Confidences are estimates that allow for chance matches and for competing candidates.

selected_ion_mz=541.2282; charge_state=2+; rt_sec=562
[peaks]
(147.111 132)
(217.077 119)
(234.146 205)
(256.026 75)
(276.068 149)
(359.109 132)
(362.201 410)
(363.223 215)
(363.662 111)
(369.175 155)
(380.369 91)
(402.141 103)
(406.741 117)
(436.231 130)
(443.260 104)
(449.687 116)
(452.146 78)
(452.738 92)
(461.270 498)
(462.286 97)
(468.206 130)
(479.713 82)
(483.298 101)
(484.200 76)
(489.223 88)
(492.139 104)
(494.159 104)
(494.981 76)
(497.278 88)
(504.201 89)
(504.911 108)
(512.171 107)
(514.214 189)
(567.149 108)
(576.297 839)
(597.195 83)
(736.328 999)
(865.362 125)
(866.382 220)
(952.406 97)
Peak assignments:
y1 +K	147.111
y2 +S	234.146
y4 +GA	362.201
y5 +V	461.270
y6 +D	576.297
y7 +C[Carbamidomethyl]	736.328
y8 +E	865.362
y9 +S	952.406
y5-H2O	443.260
internal SEC[Carbamidomethyl]D	492.139
First choice: [Acetyl]-SSEC[Carbamidomethyl]DVGASK
Certainty: secure, 99%
PTMs: acetylation on the N-terminus and carbamidomethylation on C4
Formula: C41H68N12O20S
Theoretical neutral mass: 1080.4394 Da
Share of listed intensity explained: 51%
Cleavages seen: 8 of 9
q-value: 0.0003
Measured neutral mass: 1080.442 Da

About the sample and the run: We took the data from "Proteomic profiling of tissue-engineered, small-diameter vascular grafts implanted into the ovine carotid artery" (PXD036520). Sample source (organism): Ovis aries. The protease used was trypsin. MS used: timsTOF Pro.